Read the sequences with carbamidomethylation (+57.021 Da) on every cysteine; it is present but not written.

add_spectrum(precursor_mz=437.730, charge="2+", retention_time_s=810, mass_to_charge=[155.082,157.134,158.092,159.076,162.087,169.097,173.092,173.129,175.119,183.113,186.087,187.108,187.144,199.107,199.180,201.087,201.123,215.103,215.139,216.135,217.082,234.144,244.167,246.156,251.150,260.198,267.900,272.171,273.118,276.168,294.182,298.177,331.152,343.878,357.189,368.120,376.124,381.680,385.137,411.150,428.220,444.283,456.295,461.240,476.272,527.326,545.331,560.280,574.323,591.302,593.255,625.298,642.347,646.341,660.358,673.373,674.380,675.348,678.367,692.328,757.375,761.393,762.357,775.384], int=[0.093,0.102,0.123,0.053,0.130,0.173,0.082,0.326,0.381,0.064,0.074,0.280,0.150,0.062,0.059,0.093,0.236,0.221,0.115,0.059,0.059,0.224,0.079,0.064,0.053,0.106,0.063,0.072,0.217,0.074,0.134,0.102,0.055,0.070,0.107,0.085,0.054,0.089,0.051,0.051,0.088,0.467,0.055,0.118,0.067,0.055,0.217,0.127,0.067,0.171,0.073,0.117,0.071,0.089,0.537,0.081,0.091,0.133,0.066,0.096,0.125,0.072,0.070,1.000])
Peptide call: VDDTPISK (confidence 99%)
PTMs: none; Calculated mass: 873.4444 Da; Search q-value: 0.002
Annotation:
ion	m/z
a2	187.108
b2	215.103
y2-H2O	216.135
y2	234.144
int. PIS	298.177
y4	444.283
y5	545.331
y6-H2O	642.347
y6	660.358
y7-H2O	757.375
y7	775.384

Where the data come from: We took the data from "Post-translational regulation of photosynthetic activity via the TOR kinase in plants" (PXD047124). The biological source of the sample is Nicotiana benthamiana. Sample conditions: material: leaf; treatment: biotin labelling; time: 30 min; extract: streptavidin enrichment of biotinylated proteins. Digestion: trypsin. The measurements used Q Exactive as the mass spectrometer and HCD for fragmentation.